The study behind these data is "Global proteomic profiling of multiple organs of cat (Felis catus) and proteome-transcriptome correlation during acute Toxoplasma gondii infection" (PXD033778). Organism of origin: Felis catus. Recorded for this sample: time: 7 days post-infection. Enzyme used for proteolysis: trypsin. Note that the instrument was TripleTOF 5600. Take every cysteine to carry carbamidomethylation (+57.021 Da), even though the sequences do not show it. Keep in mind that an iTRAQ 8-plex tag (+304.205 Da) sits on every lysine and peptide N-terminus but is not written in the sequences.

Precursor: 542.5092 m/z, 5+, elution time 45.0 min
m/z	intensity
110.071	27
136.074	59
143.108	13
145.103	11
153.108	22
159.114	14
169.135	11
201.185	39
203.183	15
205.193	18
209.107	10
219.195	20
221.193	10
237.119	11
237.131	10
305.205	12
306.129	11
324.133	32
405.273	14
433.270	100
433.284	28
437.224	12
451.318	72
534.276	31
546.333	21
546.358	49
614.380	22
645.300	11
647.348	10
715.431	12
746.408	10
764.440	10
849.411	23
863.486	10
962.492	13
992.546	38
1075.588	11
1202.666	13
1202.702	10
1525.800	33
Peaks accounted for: immonium H at 110.071, immonium Y at 136.074, a1+ at 405.273, b1+ at 433.270, y1+ at 451.318, b2+ at 546.358, y2+ at 614.380, PIHADI internal at 647.348, y3+ at 715.431, b4-H2O+ at 746.408, b4+ at 764.440, b5+ at 863.486, b6+ at 992.546, b8+ at 1202.666, b11+ at 1525.800
Rank 1: QLMSVEPIHADILLETYK
Certainty: confident, 99%
Close rivals: none found
Precursor error: +0.6 ppm
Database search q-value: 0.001
Source protein: protein-tyrosine-phosphatase (PTPRC, A0ABI7W5B3)
Measured neutral mass: 2707.510 Da
Order not fixed by the main ion series: M3-S4, P7-I8, H9-D11, I12-E15